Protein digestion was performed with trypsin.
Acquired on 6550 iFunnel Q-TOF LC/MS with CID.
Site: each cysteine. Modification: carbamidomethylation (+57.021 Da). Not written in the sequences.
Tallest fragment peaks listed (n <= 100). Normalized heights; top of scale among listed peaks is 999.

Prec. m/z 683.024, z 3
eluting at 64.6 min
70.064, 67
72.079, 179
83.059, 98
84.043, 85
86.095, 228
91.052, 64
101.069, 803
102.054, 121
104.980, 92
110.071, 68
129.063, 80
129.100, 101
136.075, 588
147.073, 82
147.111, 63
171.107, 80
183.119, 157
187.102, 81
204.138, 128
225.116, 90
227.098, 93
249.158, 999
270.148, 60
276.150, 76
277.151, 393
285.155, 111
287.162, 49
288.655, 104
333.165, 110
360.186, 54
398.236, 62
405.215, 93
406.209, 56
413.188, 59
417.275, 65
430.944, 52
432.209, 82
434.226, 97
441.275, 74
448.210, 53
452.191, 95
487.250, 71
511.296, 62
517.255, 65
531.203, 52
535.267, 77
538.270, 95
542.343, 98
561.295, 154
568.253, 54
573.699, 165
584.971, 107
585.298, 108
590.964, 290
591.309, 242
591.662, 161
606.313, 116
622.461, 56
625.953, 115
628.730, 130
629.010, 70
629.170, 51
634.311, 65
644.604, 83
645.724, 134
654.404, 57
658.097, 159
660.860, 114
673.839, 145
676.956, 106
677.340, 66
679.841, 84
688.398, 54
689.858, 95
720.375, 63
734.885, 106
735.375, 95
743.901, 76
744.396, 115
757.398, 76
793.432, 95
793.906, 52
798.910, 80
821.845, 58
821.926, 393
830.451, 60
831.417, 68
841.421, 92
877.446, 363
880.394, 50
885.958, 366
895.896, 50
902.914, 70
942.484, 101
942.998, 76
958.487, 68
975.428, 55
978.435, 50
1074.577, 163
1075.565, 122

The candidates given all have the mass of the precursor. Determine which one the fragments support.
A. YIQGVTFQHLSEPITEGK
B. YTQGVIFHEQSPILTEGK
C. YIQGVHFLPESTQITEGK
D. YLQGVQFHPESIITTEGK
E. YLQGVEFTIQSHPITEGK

The answer is YLQGVQFHPESIITTEGK, option D.

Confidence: 99%
Fragment annotation: 70.064: imm P, 72.079: imm V, 84.043: imm E-H2O, 86.095: imm L/I, 101.069: imm Q, 102.054: imm E, 110.071: imm H, 129.100: y1-H2O, 136.075: imm Y, 147.111: y1, 204.138: y2, 249.158: a2, 277.151: b2, 285.155: QGV internal, 398.236: LQGV internal, 405.215: b3, 434.226: y4, 487.250: b8++, 517.255: y5-H2O, 535.267: y5, 561.295: b5, 606.313: y11++, 677.340: prec-NH3+++, 679.841: y12++, 734.885: y13-H2O++, 735.375: y13-NH3++, 798.910: b14-NH3++, 821.926: y15++, 830.451: y8-H2O, 877.446: y16-NH3++, 885.958: y16++, 942.484: y17++, 1074.577: y10